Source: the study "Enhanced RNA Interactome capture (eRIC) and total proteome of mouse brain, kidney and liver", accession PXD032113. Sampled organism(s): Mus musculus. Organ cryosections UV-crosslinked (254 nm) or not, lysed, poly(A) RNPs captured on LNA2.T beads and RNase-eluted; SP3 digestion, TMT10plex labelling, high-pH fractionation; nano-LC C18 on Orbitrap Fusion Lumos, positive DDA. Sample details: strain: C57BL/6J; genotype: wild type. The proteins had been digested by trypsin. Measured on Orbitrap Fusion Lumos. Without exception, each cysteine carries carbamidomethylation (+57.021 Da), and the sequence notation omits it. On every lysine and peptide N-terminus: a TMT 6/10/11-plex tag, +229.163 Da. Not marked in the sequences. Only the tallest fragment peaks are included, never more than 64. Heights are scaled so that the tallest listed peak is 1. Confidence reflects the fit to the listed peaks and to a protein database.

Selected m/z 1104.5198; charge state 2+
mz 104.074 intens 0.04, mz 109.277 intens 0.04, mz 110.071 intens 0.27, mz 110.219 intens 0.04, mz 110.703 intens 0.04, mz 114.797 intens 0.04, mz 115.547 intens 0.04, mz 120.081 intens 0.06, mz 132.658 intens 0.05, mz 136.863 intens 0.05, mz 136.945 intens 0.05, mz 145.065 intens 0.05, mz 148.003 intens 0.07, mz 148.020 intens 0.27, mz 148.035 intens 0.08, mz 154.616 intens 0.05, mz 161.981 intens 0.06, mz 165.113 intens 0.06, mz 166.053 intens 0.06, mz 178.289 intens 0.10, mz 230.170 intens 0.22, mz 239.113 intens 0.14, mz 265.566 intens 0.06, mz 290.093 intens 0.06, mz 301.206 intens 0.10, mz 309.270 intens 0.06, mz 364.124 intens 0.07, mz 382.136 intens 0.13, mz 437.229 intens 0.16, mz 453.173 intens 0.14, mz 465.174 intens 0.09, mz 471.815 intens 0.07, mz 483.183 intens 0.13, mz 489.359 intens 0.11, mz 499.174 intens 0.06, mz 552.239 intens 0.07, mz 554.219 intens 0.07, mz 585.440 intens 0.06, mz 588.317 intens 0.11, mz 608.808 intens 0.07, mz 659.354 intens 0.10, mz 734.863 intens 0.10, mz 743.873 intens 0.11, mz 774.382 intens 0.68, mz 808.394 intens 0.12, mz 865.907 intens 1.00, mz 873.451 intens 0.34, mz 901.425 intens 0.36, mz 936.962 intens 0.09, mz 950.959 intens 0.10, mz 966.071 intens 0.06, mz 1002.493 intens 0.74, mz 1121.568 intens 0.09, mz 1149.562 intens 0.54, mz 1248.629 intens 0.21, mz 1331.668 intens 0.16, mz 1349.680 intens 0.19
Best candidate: ATGEADVEFVTHEDAVAAM[Oxidation] [0.99]
PTMs: oxidation on M19; Molecular formula: C91[13C]4H147N22[15N]O35S; Mass error: -0.2 ppm; Explained intensity: 74%; Protein: Heterogeneous nuclear ribonucleoprotein H3 (Hnrnph3, D3Z3N4); Measured neutral mass: 2207.025 Da; Peptide ends: one end was not made by the enzyme; Order not fixed by the main ion series: T2-E4
Fragment matches:
  110.07 Imm-H
  120.08 Imm-F
  166.05 y1
  230.17 cleaved tag
  239.11 int TH
  301.21 b1
  364.12 int HED-H2O
  382.14 int HED
  453.17 int HEDA
  483.18 int THED
  588.32 b4
  659.35 b5
  734.86 b12-H2O²⁺
  743.87 b12²⁺
  774.38 b6
  808.39 b13²⁺
  865.91 b14²⁺
  873.45 b7
  901.43 b15²⁺
  950.96 b16²⁺
  1002.49 b8
  1121.57 a9
  1149.56 b9
  1248.63 b10
  1331.67 b11-H2O
  1349.68 b11